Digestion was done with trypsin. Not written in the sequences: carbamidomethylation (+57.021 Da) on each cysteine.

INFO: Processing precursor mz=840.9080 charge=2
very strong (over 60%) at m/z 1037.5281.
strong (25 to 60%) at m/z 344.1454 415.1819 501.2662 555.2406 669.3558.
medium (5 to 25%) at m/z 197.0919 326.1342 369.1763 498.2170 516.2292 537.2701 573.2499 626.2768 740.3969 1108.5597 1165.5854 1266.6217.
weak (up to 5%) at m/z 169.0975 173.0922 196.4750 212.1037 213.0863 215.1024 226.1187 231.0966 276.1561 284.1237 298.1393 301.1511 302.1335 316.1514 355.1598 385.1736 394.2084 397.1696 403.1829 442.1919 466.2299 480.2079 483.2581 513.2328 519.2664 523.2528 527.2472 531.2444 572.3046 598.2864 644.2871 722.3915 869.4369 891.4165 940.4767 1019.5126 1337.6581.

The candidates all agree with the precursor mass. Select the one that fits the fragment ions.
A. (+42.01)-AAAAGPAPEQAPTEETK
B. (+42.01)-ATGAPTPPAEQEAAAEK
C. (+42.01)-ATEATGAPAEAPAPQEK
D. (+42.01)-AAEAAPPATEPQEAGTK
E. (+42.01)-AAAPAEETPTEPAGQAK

C = (+42.01)-ATEATGAPAEAPAPQEK. Counting the matched b and y ions gives 0 for A, 2 for B, 19 for C, 1 for D and 0 for E.

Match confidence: 99%
Interpreted peaks: 276.1561 y2; 501.2662 y4; 572.3046 y5; 669.3558 y6; 740.3969 y7; 869.4369 y8; 940.4767 y9; 1037.5281 y10; 519.2664 y10++; 1108.5597 y11; 1165.5854 y12; 1266.6217 y13; 1337.6581 y14; 215.1024 b2; 344.1454 b3; 415.1819 b4; 516.2292 b5; 573.2499 b6; 644.2871 b7; 483.2581 y4-H2O; 1019.5126 y10-H2O; 197.0919 b2-H2O; 326.1342 b3-H2O; 397.1696 b4-H2O; 498.2170 b5-H2O; 555.2406 b6-H2O; 626.2768 b7-H2O; 316.1514 a3; 169.0975 int AP; 173.0922 int AT; 213.0863 int TE-H2O; 226.1187 int PQ; 231.0966 int TE; 284.1237 int TEA-H2O; 298.1393 int PAE; 301.1511 int ATGA; 302.1335 int TEA; 355.1598 int PQE; 369.1763 int APAE; 394.2084 int PAPQ; 403.1829 int TEAT; 466.2299 int PAEAP; 523.2528 int PAPQE; 537.2701 int PAEAPA